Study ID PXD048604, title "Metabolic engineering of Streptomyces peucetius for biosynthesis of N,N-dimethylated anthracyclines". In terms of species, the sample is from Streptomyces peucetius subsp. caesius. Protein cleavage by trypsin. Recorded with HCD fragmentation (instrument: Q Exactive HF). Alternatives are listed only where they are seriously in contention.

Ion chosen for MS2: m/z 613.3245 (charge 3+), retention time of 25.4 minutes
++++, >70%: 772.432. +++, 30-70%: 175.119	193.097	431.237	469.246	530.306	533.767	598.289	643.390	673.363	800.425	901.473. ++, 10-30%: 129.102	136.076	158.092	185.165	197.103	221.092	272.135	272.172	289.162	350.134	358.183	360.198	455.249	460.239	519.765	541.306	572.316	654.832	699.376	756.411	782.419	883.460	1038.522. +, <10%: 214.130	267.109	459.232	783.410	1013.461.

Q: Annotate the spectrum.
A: y8 772.432 | y9 901.473 | y5 431.237 | y6 530.306 | b11^2 598.289 | b8 800.425 | y7 643.390 | b10^2 533.767 | y1 175.119 | b9^2 469.246 | b8-H2O 782.419 | y4 360.198 | y10^2 519.765 | b12^2 654.832 | y1-NH3 158.092 | b2-NH3 197.103 | b7 699.376 | y9-H2O 883.460 | b5 541.306 | b9-H2O^2 460.239 | y3 289.162 | y10 1038.522 | y3-NH3 272.135 | internal HE 267.109 | b2 214.130

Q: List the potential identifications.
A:
1) GRVVETGTHEELVAAGGR (0.99)

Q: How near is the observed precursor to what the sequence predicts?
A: Against the calculated m/z of 613.3220, the error is +4.0 ppm.

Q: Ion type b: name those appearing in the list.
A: b2, b5, b7, b8, b9, b10, b11 and b12.

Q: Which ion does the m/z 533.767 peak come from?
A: The signal at m/z 533.767 corresponds to b10^2, namely the first 10 residues (GRVVETGTHE), charge 2+.

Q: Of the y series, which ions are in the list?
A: y1, y3, y4, y5, y6, y7, y8, y9 and y10.